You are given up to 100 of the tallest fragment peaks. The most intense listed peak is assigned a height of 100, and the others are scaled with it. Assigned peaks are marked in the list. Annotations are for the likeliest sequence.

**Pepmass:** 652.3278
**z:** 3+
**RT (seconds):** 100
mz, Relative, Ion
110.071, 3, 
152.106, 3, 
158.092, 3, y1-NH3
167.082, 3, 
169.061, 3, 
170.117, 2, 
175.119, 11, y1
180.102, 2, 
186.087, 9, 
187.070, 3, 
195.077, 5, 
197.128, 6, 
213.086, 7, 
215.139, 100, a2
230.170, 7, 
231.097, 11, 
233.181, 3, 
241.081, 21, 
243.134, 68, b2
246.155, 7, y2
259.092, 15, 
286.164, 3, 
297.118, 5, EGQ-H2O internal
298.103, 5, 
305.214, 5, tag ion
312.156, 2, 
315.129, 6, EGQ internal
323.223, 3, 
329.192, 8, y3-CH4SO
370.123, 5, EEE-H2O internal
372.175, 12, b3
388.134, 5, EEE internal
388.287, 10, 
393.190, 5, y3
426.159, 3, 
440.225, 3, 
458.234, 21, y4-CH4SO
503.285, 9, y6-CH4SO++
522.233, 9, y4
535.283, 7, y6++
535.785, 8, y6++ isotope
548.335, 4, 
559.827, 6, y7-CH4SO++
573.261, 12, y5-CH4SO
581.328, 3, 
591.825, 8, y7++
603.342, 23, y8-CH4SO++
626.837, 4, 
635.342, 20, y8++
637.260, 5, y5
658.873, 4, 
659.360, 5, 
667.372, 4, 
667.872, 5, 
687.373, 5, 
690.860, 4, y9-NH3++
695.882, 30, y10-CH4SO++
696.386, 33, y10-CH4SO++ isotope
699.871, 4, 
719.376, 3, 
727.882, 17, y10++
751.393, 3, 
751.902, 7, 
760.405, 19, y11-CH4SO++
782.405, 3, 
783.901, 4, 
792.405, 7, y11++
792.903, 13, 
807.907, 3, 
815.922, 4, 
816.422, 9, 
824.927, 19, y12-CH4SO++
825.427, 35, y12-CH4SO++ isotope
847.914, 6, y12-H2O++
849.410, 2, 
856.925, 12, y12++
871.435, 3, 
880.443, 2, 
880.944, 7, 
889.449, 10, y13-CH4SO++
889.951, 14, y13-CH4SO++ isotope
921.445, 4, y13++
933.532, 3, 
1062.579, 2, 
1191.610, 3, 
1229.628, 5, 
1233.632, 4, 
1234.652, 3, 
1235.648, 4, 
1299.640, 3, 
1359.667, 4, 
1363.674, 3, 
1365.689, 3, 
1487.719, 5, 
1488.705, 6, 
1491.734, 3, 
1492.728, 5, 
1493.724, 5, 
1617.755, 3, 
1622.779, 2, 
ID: LEEEGQSLK[TMTpro]DEM[Oxidation]AR (0.99)
Chemical formula: C74[13C]7H136N20[15N]2O31S
Calculated monoisotopic mass: 1953.9638 Da
Error: -1.1 ppm
Bonds covered: 12 of 13
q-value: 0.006
Protein's organism: Homo sapiens
Residues the ladder does not order: G5-Q6

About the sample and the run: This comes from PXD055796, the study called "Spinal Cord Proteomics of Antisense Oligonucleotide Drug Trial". The biological source of the sample is Homo sapiens. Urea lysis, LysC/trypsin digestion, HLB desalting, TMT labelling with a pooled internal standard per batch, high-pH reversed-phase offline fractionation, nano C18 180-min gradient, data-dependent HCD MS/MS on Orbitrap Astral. Sample conditions: run type: fraction series; material: spinal cord tissue; extract: high-pH reversed-phase peptide fraction; fraction: 23. Protease: trypsin. The instrument in this experiment was Orbitrap Astral; ions were fragmented by HCD.